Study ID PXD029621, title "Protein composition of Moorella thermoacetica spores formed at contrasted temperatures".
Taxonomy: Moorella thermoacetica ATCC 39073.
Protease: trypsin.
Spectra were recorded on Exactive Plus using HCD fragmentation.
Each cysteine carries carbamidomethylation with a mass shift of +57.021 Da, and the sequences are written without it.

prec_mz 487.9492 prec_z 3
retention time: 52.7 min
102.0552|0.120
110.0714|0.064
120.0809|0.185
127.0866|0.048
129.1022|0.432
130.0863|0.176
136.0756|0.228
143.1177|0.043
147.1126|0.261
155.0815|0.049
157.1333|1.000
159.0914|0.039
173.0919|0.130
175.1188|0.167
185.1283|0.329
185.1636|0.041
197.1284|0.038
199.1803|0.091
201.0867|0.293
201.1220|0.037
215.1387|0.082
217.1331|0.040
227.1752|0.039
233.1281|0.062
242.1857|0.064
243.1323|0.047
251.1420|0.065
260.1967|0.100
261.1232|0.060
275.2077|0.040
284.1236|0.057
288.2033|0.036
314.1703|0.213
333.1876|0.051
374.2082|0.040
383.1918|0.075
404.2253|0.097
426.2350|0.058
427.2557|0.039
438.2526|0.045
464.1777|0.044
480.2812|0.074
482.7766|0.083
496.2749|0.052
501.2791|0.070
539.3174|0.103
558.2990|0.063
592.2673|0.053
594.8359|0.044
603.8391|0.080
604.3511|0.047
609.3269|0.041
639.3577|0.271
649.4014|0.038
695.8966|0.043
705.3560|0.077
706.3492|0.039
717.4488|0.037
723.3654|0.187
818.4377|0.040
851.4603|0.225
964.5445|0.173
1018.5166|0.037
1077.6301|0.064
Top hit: ALAEILKNEGYIK
Estimated probability: 99%
Mods: none | Chemical formula: C67H112N16O20 | Error: +1.3 ppm | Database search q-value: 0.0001 | Order taken from the database: G10-Y11
Fragment assignments:
E immonium: 102.0552
y_1-H2O: 129.1022
y_1-NH3: 130.0863
Y immonium: 136.0756
y_1: 147.1126
a_2: 157.1333
internal-AE-CO: 173.0919
b_2: 185.1283
internal-IL-CO: 199.1803
internal-AE: 201.0867
internal-EI-CO: 215.1387
internal-IL: 227.1752
y_2-H2O: 242.1857
internal-EI: 243.1323
y_2: 260.1967
internal-LAE: 314.1703
y_7++: 426.2350
b_8++: 427.2557
internal-NEGY: 464.1777
y_4: 480.2812
y_8++: 482.7766
y_9++: 539.3174
y_10-H2O++: 594.8359
y_10++: 603.8391
y_5: 609.3269
y_11++: 639.3577
y_12++: 695.8966
y_6-H2O: 705.3560
y_6: 723.3654
y_7: 851.4603
y_8: 964.5445
y_9: 1077.6301